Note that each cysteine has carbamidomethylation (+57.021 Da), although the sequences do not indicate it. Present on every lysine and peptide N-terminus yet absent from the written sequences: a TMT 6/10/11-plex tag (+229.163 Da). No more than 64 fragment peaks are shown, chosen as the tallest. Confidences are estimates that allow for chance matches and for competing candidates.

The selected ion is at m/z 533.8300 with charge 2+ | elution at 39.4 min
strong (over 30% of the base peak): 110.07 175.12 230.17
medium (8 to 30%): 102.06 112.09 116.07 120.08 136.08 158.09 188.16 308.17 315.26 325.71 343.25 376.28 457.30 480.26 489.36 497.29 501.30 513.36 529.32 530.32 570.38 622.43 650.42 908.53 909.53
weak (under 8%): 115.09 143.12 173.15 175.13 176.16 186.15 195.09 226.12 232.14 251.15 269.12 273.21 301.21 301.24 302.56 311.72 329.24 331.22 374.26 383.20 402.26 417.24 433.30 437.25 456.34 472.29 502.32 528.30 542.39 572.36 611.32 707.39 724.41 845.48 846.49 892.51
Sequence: LLGHLER
Reliability: 45%
Other candidates: LIGHLER, probability 45%
Measured neutral mass: 1065.645 Da
Annotated peaks for the first candidate: 230.17 is whole tag, 175.12 is y1, 110.07 is imm(H), 513.36 is b3, 343.25 is b1, 158.09 is y1-17, 315.26 is a1, 650.42 is b4, 622.43 is a4, 308.17 is internal-LGH, 102.06 is imm(E), 112.09 is imm(R-17), 325.71 is b4^2+, 724.41 is y6, 456.34 is b2, 417.24 is y3, 707.39 is y6-17, 611.32 is y5

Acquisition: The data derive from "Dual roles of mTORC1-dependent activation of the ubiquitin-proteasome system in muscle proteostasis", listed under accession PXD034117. The biological source of the sample is Mus musculus. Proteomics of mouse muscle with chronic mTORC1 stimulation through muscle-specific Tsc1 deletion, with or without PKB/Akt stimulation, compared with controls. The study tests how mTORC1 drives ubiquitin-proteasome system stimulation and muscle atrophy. The sample: material: skeletal muscle. Enzyme: trypsin. The measurements were made on Q Exactive HF.